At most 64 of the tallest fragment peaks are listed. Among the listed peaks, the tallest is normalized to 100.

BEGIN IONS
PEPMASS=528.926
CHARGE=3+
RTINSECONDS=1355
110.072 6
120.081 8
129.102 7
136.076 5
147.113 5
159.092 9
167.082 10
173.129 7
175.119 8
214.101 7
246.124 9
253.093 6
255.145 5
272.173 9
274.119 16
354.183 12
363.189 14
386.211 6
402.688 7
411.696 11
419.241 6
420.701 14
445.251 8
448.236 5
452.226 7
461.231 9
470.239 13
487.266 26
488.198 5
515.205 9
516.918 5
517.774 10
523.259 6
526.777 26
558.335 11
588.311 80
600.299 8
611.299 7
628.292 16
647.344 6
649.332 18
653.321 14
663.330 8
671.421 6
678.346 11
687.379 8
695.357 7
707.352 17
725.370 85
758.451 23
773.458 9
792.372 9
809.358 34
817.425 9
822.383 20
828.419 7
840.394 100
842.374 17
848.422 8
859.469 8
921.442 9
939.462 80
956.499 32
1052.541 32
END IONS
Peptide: QMSWLVDHTTNPR - 0.99
Calculated monoisotopic mass: 1583.7515 Da
Cleavages seen: 10 of 12
Protein match: glucose-1-phosphate adenylyltransferase (PPAR00522_LOCUS6179, A0A6U0V060)
Position in protein: 191-203
Measured neutral mass: 1583.756 Da
Residues whose order the peaks leave open: Q1-M2, S3-W4
Matched peaks:
ion	m/z
y7	840.394
y6	725.370
y8	939.462
y5	588.311
y9	1052.541
y9^2	526.777
y4	487.266
y7-H2O	822.383
b7-H2O	842.374
y6-H2O	707.352
int(SW)	274.119
b5-H2O	628.292
y6^2	363.189
y7^2	420.701
y8^2	470.239
y6-H2O^2	354.183
y7-H2O^2	411.696
y9-H2O^2	517.774
y2	272.173
immonium W	159.092
y8-H2O	921.442
y8-H2O^2	461.231
int(SW-CO)	246.124
b4-H2O	515.205
y1	175.119
y11^2	663.330
y10-NH3^2	611.299
y3	386.211
immonium H	110.072
int(DH)	253.093
y2-NH3	255.145

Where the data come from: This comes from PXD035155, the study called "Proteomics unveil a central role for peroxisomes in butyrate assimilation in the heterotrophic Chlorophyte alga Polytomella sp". Derived from Polytomella sp. SAG 198.80. Experimental condition: strain: SAG 198.80; material: cells; medium: HBP medium with butyrate (1 gC/L); time: exponential growth phase. The peptides result from digestion with trypsin. The spectra were recorded on Q Exactive HF.